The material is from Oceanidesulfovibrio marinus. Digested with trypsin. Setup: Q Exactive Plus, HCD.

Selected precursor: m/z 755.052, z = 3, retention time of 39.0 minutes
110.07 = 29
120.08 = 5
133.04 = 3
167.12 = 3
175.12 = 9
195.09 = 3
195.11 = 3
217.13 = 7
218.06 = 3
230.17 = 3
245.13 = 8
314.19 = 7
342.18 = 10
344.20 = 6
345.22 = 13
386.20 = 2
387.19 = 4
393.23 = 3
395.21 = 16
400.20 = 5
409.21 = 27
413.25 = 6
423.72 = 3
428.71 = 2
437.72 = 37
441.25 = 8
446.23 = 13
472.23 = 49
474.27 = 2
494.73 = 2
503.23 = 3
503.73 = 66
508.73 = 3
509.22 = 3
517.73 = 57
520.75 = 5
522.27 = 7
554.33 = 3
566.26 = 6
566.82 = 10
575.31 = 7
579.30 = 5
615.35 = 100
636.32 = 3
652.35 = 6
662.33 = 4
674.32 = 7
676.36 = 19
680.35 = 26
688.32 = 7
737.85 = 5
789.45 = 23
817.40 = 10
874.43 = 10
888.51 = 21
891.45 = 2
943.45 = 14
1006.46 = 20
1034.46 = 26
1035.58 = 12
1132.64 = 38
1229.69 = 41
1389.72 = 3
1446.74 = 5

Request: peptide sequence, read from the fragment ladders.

The neutral mass of the precursor (m/z 755.052, 3+) is 2262.134 Da.

The y series is read from the C-terminus and starts from water plus a proton (19.018):
y1 175.12: +156.10 = R
y3 345.22: +170.10 = a gap that could be A + V, or G + L/I
y4 474.27: +129.05 = E
y5 575.31: +101.04 = T
y6 676.36: +101.05 = T
y7 789.45: +113.09 = L/I
y8 888.51: +99.06 = V
y9 1035.58: +147.07 = F
y10 1132.64: +97.06 = P
y11 1229.69: +97.05 = P
y12 1389.72: +160.03 = C(+57.02)
y13 1446.74: +57.02 = G
From the last y ion up to MH+: 816.40 = residues left unassigned

b fragments, read from the N-terminus, starting with one proton (1.007):
b1 393.23: +392.22 = Y with the terminal +229.16
b2 522.27: +129.04 = E
b3 579.30: +57.03 = G
b4 680.35: +101.05 = T
b5 817.40: +137.05 = H
b6 874.43: +57.03 = G
b7 1034.46: +160.03 = C(+57.02)

That gives (tmt)-YEGTHGC(cam)PPFVLTTE[170.10]R; these steps do not settle the rest. Leu and Ile weigh the same, so both are written L.

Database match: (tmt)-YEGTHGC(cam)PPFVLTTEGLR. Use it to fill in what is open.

- GL: calculated 170.106, observed 170.10
The peptide's calculated mass is 2262.131 Da.

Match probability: 0.99
Fragment ions:
* 110.07 = H immonium
* 120.08 = F immonium
* 133.04 = C(cam) immonium
* 167.12 = internal-PP-CO
* 175.12 = y1
* 195.09 = internal-HG
* 195.11 = internal-PP
* 217.13 = internal-PF-CO
* 218.06 = internal-GC(cam)
* 230.17 = whole tag
* 245.13 = internal-PF
* 342.18 = internal-PPF
* 344.20 = internal-PFV
* 345.22 = y3
* 393.23 = b1
* 400.20 = b5-H2O(2+)
* 409.21 = b5(2+)
* 428.71 = b6-H2O(2+)
* 437.72 = b6(2+)
* 441.25 = internal-PPFV
* 474.27 = y4
* 508.73 = b7-H2O(2+)
* 517.73 = b7(2+)
* 522.27 = b2
* 554.33 = internal-PPFVL
* 566.26 = b8(2+)
* 566.82 = y10(2+)
* 575.31 = y5
* 579.30 = b3
* 615.35 = y11(2+)
* 652.35 = a4
* 662.33 = b4-H2O
* 676.36 = y6
* 680.35 = b4
* 688.32 = b10(2+)
* 737.85 = b11(2+)
* 789.45 = y7
* 817.40 = b5
* 874.43 = b6
* 888.51 = y8
* 1006.46 = a7
* 1034.46 = b7
* 1035.58 = y9
* 1132.64 = y10
* 1229.69 = y11
* 1389.72 = y12
* 1446.74 = y13